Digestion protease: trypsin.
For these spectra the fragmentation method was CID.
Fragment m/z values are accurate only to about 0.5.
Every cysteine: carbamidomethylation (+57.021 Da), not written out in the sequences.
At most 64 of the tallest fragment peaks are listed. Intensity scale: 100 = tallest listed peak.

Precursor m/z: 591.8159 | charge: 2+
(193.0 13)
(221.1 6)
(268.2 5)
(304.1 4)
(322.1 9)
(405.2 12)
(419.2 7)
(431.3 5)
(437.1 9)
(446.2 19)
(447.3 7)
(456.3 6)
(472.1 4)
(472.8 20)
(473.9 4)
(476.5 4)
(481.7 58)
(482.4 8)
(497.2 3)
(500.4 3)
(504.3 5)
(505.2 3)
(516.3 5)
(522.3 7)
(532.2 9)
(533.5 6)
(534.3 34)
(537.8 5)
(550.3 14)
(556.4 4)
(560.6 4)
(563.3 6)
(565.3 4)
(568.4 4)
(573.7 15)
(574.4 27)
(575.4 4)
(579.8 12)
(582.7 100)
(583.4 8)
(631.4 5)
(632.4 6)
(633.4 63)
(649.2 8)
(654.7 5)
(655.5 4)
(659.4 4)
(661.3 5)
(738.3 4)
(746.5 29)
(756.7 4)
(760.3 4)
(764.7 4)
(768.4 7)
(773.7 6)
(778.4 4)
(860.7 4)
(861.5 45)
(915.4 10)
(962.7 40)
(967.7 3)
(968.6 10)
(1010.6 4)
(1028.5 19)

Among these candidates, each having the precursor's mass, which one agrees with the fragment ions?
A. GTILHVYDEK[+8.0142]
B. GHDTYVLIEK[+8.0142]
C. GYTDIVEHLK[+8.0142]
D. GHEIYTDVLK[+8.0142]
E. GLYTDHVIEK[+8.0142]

GYTDIVEHLK[+8.0142] (C).

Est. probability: 99%
Annotation: {"a2": 193.0, "b2": 221.1, "y2": 268.2, "b3-H2O": 304.1, "b3": 322.1, "y3": 405.2, "b4-H2O": 419.2, "y7++": 431.3, "b4": 437.1, "y8-H2O++": 472.8, "y8++": 481.7, "y4-H2O": 516.3, "a5": 522.3, "b5-H2O": 532.2, "y4": 534.3, "b5": 550.3, "y9++": 563.3, "parent-H2O++": 582.7, "b6-H2O": 631.4, "y5": 633.4, "b6": 649.2, "y6": 746.5, "b7-H2O": 760.3, "b7": 778.4, "y7": 861.5, "b8": 915.4, "y8": 962.7, "b9": 1028.5}